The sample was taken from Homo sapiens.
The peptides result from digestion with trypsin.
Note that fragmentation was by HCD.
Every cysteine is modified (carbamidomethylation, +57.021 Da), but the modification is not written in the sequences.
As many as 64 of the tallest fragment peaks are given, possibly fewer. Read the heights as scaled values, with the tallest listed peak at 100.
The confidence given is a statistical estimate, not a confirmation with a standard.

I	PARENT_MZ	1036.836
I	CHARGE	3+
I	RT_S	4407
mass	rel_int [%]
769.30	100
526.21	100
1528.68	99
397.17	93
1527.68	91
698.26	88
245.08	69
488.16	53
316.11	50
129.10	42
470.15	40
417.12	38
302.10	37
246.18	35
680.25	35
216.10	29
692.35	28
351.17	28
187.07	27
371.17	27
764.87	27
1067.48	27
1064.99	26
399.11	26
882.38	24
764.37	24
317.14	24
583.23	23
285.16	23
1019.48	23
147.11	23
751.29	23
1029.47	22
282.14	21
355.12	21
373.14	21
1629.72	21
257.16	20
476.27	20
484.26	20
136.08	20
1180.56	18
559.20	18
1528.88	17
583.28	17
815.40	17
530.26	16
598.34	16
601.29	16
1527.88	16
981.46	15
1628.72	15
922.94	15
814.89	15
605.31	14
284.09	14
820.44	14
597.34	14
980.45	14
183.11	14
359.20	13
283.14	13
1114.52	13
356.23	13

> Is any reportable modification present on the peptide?
Yes. Modification list: cyclisation to pyroglutamate on the N-terminus.

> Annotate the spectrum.
129.10 y_1-H2O | 136.08 imm. Y | 147.11 y_1 | 183.11 a_2 | 246.18 y_2 | 282.14 b_3 | 284.09 int(DEG-H2O) | 285.16 int(VAGG) | 302.10 int(DEG) | 316.11 int(ADE) | 317.14 int(SQT) | 373.14 int(ADEG) | 397.17 b_4 | 417.12 int(DEGD) | 476.27 y_4 | 526.21 b_5 | 583.23 b_6 | 605.31 y_5 | 680.25 b_7-H2O | 692.35 y_6 | 698.26 b_7 | 751.29 b_8-H2O | 764.37 y_13++ | 764.87 y_13++ iso1 | 769.30 b_8 | 814.89 y_14++ | 815.40 y_14++ iso1 | 820.44 y_7 | 882.38 b_9

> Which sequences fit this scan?
#1 [-17.0265]-QVADEGDALVAGGVSQTPSYLSCKSETEVK: 99%

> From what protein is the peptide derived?
Betaine--homocysteine S-methyltransferase 1 (BHMT, Q93088), residues 109 to 138.